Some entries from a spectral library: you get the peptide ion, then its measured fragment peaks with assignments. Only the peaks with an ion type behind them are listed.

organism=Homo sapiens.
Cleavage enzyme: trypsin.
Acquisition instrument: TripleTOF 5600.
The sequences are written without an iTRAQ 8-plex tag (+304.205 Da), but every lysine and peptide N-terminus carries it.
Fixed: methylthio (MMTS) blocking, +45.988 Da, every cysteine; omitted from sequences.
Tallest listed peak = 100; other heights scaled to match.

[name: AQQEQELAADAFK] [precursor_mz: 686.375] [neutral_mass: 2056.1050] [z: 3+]
376.246 [100%] <b1>
451.316 [95%] <y1>
476.315 [9%] <a2>
504.306 [61%] <b2>
598.388 [75%] <y2>
632.368 [34%] <b3>
669.419 [37%] <y3>
761.408 [52%] <b4>
784.447 [37%] <y4>
855.486 [38%] <y5>
889.469 [33%] <b5>
926.513 [19%] <y6>
1018.512 [43%] <b6>
1131.594 [15%] <b7>
Match probability: 99%